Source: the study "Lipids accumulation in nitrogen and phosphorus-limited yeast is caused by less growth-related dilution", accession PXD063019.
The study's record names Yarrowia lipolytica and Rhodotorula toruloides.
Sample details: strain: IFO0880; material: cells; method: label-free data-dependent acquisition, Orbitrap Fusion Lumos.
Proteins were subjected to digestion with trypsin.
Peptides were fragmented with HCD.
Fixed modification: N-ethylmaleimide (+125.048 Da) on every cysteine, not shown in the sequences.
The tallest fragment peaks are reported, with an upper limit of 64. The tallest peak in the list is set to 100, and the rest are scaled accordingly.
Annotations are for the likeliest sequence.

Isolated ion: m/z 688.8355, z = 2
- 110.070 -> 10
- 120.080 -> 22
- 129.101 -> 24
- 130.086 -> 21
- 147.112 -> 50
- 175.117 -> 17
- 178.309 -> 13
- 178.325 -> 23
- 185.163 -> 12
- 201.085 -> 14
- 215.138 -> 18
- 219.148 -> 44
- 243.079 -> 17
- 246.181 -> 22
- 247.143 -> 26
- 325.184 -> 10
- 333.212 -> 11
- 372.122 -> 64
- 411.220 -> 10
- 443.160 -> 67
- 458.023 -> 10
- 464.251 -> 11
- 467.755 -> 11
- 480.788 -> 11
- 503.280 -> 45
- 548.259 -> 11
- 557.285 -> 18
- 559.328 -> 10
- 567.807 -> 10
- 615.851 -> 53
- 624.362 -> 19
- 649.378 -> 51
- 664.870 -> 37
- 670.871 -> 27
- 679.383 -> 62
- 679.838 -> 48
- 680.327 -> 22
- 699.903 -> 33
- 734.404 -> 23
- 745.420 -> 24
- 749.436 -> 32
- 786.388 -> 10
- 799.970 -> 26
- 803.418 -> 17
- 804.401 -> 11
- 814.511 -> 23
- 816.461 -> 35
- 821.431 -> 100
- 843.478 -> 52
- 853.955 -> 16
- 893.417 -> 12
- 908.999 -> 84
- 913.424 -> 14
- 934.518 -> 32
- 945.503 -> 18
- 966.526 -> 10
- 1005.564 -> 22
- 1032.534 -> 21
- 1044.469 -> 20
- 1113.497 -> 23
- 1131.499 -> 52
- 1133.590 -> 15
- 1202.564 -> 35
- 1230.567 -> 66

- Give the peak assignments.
  147.112 y1 +K | 246.181 y2 +V | 333.212 y3 +S | 464.251 y4 +M | 734.404 y6 +NR | 821.431 y7 +S | 411.220 y7++ | 934.518 y8 +L | 467.755 y8++ | 1005.564 y9 +A | 503.280 y9++ | 567.807 y10++ +E | 243.079 b2 +[-17.0265]-QM | 372.122 b3 +E | 443.160 b4 +A | 913.424 b8 | 1044.469 b9 +M | 1131.499 b10 +S | 1230.567 b11 +V | 129.101 y1-H2O | 130.086 y1-NH3 | 803.418 y7-H2O | 804.401 y7-NH3 | 1113.497 b10-H2O | 1202.564 a11 | 679.838 precursor-H2O++ | 680.327 precursor-NH3++ | 201.085 internal EA

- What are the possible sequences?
  1) [-17.0265]-QMEALSNRMSVK [0.99]

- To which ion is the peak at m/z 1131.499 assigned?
  m/z 1131.499 is labelled b10, which refers to the first 10 residues (QMEALSNRMS), charge 1+.

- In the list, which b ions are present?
  b2, b3, b4, b8, b9, b10 and b11.

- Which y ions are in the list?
  y1, y2, y3, y4, y6, y7, y8, y9 and y10.